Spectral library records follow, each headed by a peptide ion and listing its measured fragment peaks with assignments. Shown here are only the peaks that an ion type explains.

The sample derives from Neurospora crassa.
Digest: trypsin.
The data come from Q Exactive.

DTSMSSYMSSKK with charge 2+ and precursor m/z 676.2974
104.054 262 M immonium
129.103 745 y1-H2O
130.087 182 y1-NH3
136.076 248 Y immonium
147.113 306 y1
189.088 765 a2
191.085 266 SM-CO internal
199.072 576 b2-H2O
216.134 228 SK internal
217.082 261 b2
219.080 190 SM internal
275.208 177 y2
286.104 999 b3-H2O
304.115 202 b3
362.240 142 y3
449.274 281 y4
580.315 238 y5
743.377 203 y6
830.408 364 y7
917.443 857 y8
1048.482 238 y9
1135.515 251 y10
P(correct): 99%

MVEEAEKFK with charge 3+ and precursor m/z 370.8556
102.056 285 E immonium
104.054 700 M immonium
120.081 177 F immonium
129.103 999 y1-H2O
130.087 123 y1-NH3
147.113 177 y1
173.093 36 EA-CO internal
201.087 81 EA internal
201.124 396 VE-CO internal
203.122 464 a2
229.118 137 VE internal
231.098 65 EE-CO internal
231.118 35 b2
240.135 195 EK-H2O internal
241.083 88 EE-H2O internal
258.143 32 EK internal
259.093 70 EE internal
276.170 158 y2-H2O
294.183 250 y2
367.199 40 y6-H2O^2+
422.276 200 y3
431.722 141 y7-H2O^2+
476.252 68 AEKF internal
533.311 75 y4-H2O
551.320 78 y4
622.358 218 y5
733.385 42 y6-H2O
751.399 194 y6
880.437 101 y7
P(correct): 99%

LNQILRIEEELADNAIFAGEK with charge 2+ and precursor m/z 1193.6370
120.081 282 F immonium
129.103 361 y1-H2O
130.087 222 y1-NH3
147.113 395 y1
187.072 85 AD internal
219.114 131 FA internal
228.135 90 b2
230.078 110 DN internal
258.145 213 y2-H2O
276.136 86 FAG internal
301.115 173 ADN internal
333.178 708 y3
356.193 275 b3
404.215 732 y4
469.279 92 b4
551.284 999 y5
619.842 333 b10^2+
664.367 227 y6
676.384 120 b11^2+
735.402 91 y7
738.466 165 b6
769.420 111 b13^2+
849.449 170 y8
861.956 420 b15^2+
980.593 220 b8
1109.630 170 b9
1238.676 345 b10
1351.763 187 b11
1422.795 166 b12
1537.820 285 b13
1694.901 94 a15
1722.902 108 b15
1723.910 138 b15 isotope
1807.984 128 a16
1835.986 115 b16
P(correct): 99%

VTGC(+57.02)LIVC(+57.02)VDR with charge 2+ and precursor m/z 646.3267
133.043 344 C(cam) immonium
158.093 158 y1-NH3
173.129 527 a2
175.120 999 y1
201.124 404 b2
218.060 228 GC(+57.02) internal
240.135 418 b3-H2O
246.128 141 C(+57.02)L-CO internal
260.106 141 VC(+57.02) internal
274.122 139 C(+57.02)L internal
290.147 118 y2
319.108 254 TGC(+57.02) internal
331.145 179 GC(+57.02)L internal
359.175 139 VC(+57.02)V internal
432.193 119 TGC(+57.02)L internal
549.246 477 y4
648.316 981 y5
761.398 966 y6
874.483 631 y7
1091.536 629 y9
P(correct): 99%